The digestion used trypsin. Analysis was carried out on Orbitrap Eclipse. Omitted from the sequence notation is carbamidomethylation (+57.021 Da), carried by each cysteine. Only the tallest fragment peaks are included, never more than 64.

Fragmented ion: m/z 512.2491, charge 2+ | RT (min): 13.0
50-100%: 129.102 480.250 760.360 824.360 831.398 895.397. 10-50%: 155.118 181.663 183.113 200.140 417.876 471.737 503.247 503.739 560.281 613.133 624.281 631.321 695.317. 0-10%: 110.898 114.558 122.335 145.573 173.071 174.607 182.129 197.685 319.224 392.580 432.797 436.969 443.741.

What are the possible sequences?
KAEASM[Oxidation]SQR (99%)

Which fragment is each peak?
182.129: b2-H2O, 183.113: b2-NH3, 200.140: b2, 480.250: precursor-CH4SO²⁺, 503.247: precursor-H2O²⁺, 503.739: precursor-NH3²⁺, 560.281: y5-CH4SO, 624.281: y5, 631.321: y6-CH4SO, 695.317: y6, 760.360: y7-CH4SO, 824.360: y7, 831.398: y8-CH4SO, 895.397: y8